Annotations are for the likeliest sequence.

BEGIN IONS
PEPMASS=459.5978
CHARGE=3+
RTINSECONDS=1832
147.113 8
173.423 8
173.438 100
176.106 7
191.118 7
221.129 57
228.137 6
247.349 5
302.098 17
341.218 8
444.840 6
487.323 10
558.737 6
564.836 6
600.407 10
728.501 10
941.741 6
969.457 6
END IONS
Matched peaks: 147.113: y1 +K | 487.323: y4 +LNI | 600.407: y5 +I | 728.501: y6 +K | 564.836: y10(2+) | 221.129: a2 | 302.098: int. ADD | 341.218: int. ILN
Interpretation: TFADDVKILNIK
Confidence in the match: 90%
Calculated monoisotopic mass: 1375.7711 Da
Mass error: +0.3 ppm
From protein: Glycosyltransferase (CD630_02400, Q18CX6)
Protein positions: 661-672
Measured neutral mass: 1375.772 Da
Order not fixed by the main ion series: T1-F2, A3-V6, L9-I11

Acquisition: Origin (species): Clostridioides difficile 630. The proteins underwent trypsin digestion. Instrument and fragmentation method: Orbitrap Fusion, HCD.